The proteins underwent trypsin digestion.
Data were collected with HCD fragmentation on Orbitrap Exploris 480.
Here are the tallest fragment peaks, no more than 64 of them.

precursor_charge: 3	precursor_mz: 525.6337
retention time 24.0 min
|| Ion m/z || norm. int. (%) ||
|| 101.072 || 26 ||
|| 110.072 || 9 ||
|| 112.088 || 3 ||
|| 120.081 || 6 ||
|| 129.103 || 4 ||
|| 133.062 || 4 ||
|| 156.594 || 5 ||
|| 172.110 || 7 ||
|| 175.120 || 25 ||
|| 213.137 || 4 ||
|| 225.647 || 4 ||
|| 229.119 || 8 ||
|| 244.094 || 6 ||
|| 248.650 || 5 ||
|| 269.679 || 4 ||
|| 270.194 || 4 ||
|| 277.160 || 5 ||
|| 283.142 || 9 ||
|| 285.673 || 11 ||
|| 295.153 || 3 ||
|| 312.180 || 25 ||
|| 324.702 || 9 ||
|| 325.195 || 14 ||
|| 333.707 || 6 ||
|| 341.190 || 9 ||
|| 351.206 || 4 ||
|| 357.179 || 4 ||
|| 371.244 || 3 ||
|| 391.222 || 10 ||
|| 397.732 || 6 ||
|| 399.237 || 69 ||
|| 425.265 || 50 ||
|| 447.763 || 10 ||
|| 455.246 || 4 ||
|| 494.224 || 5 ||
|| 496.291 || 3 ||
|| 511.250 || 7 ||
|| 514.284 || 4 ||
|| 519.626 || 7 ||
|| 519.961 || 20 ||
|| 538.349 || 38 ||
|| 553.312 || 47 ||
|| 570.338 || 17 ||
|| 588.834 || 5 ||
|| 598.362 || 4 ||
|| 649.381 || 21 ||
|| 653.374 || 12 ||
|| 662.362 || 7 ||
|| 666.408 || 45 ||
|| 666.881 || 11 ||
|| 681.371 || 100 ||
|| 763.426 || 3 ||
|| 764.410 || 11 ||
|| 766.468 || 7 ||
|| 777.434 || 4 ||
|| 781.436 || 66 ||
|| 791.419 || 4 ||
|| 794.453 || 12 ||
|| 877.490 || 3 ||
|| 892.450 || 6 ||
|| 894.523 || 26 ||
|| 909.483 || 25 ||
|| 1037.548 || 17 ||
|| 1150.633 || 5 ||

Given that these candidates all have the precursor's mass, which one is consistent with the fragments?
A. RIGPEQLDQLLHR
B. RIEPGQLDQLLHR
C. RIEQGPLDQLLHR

B, RIEPGQLDQLLHR. Ion types: b and y; matched: 24 for A, 28 for B and 25 for C.

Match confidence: almost certain, 99%
Assigned peaks: {"b6": 681.371, "b3": 399.237, "y6": 781.436, "y3": 425.265, "b5": 553.312, "y5": 666.408, "y4": 538.349, "Imm-Q": 101.072, "y7": 894.523, "b8": 909.483, "y1": 175.120, "y2": 312.180, "y5-17": 649.381, "precursor-17^3": 519.961, "b9": 1037.548, "y5-17^2": 325.195, "b7": 794.453, "a6": 653.374, "y6-17": 764.410, "y7^2": 447.763, "y6^2": 391.222, "Imm-H": 110.072, "b6^2": 341.190, "int. PGQ": 283.142, "int. LD": 229.119, "precursor-18^3": 519.626, "y5^2": 333.707, "b8-17": 892.450, "int. DQ": 244.094, "b7^2": 397.732, "b5^2": 277.160, "y2^2": 156.594, "b10": 1150.633, "y10^2": 588.834, "b4^2": 248.650, "y3^2": 213.137, "int. QLD": 357.179, "y4^2": 269.679, "b2": 270.194, "b8^2": 455.246, "b7-17": 777.434, "y7-17": 877.490, "y6-18": 763.426, "a3": 371.244, "y2-17": 295.153, "b4": 496.291, "Imm-R-17": 112.088}